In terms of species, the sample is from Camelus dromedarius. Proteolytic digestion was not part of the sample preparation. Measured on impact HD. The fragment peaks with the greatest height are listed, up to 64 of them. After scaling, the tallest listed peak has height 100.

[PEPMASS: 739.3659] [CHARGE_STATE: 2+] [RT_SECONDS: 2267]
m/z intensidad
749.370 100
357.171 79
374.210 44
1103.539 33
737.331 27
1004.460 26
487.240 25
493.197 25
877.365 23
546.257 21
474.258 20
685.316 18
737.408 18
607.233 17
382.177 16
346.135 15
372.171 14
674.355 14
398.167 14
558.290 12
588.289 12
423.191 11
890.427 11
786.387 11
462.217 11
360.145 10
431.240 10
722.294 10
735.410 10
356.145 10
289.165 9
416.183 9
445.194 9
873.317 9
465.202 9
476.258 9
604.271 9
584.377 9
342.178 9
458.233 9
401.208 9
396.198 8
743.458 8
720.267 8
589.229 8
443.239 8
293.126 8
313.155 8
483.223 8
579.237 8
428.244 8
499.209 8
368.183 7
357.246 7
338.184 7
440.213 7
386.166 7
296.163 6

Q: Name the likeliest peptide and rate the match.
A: ILM[+15.9949]GDKSENVQDL - near certain, 99%

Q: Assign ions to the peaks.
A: 342.178 is internal NVQ | 357.171 is y3-H2O | 374.210 is b3 | 431.240 is b4 | 458.233 is y8-NH3²⁺ | 474.258 is y4 | 546.257 is b5 | 588.289 is y5 | 674.355 is b6 | 890.427 is b8 | 1004.460 is b9 | 1103.539 is b10

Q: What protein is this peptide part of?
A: Heat shock 70 kDa protein 1B (Cadr_000021918, A0A5N4CS57), residues 418 to 430 (other genes whose proteins hold it: 3).

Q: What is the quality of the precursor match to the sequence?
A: With a calculated m/z of 739.3638, the error comes to +2.9 ppm.

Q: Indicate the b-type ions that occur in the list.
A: b3, b4, b5, b6, b8, b9 and b10.